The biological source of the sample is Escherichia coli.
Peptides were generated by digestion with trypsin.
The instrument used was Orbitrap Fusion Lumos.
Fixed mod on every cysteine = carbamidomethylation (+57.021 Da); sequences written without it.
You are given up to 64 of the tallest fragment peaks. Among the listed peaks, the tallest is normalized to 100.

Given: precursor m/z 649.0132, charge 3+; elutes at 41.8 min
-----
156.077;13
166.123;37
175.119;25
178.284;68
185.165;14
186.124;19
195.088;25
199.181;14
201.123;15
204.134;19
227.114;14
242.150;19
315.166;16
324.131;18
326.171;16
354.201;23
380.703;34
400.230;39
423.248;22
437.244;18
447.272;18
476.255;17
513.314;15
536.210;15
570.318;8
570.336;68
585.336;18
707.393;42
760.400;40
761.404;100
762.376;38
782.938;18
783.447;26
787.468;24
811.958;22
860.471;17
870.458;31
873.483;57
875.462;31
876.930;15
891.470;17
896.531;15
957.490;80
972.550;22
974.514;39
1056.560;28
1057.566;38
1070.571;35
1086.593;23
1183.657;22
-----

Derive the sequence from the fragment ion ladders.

Precursor: m/z 649.0132; charge: 3+; neutral mass: 1944.018 Da.

The y ions, taken from the C-terminus, build up from water plus a proton (19.018):
y1 175.119: +156.101 = R
y3 400.230: +225.111 = a gap (could be P + Q, in either order)
y4 513.314: +113.084 = L/I
y5 570.336: +57.022 = G
y6 707.393: +137.057 = H
y7 870.458: +163.065 = Y
y8 957.490: +87.032 = S
y9 1070.571: +113.081 = L/I
y10 1183.657: +113.086 = L/I
Step from the final y ion to the whole peptide (MH+): 761.37 = a gap (residues unknown)

b ladder, starting at 1.007 for a proton, read from the N-terminus:
b2 195.088: +194.081 = a gap (could be G + H, in either order)
b3 324.131: +129.043 = E
b5 536.210: +212.079 = a gap (could be D + P, in either order)
b7 762.376: +226.166 = perhaps L/I + L/I
b8 875.462: +113.086 = L/I

Together the steps give (194.081 Da)E(212.079 Da)(226.166 Da)LLSYHGL(225.111 Da)R, with each open stretch written as its mass. Leu and Ile weigh the same, so both are written L.

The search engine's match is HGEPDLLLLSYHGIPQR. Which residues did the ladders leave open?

Gap 194.081 -> HG (194.080)
Gap 212.079 -> PD (212.080)
Gap 226.166 -> LL (226.168)
Gap 225.111 -> PQ (225.111)
The peptide's calculated mass is 1944.022 Da.

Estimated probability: 99%
What each peak is:
175.119 y1
195.088 b2
324.131 b3
326.171 internal PDL
354.201 y6^2
400.230 y3
513.314 y4
536.210 b5
570.336 y5
707.393 y6
762.376 b7
870.458 y7
875.462 b8
957.490 y8
1057.566 b10-18
1070.571 y9
1183.657 y10